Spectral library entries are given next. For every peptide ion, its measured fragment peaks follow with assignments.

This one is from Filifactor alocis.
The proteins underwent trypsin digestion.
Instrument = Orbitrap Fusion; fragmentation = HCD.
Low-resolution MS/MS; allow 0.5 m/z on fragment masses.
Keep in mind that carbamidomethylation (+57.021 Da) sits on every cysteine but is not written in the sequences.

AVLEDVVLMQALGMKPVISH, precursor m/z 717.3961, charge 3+
143.08 93 a2
156.01 39 y1
171.06 81 b2
185.15 40
213.19 22
215.09 29
217.03 17
225.06 14 y2-H2O
243.15 74 y2
245.04 15
284.10 50 b3
314.13 29
340.18 22
356.15 28 y3
358.22 51
397.16 23
427.22 26
439.23 14
457.14 30
528.36 18 b5
552.22 45 y5
556.31 34
558.26 13
581.92 14 y11-H2O++
590.71 19 y11++
656.42 52 y12++
668.53 14
669.49 19
680.37 15 y6
689.18 20
712.71 43 y13++
713.40 52
754.25 13
762.25 51 y14++
762.99 42
802.43 38
803.33 15
804.18 20
811.63 51 y7 or y15++
812.45 30
836.06 22
868.47 81 y8
869.55 100 y16++
870.40 18
882.42 16
884.41 16
892.68 19
909.25 16
915.39 27
916.38 15
924.77 17
934.09 39 y17++
981.58 42 y9
982.44 29 y9 13C
990.61 52 y18++
991.56 14
1052.48 54 y10
1053.65 25 y10 13C
1094.53 30
1095.36 21
1163.51 24
1180.51 28 y11
1311.53 32 y12
1312.65 14 y12 13C
Confidence: 99%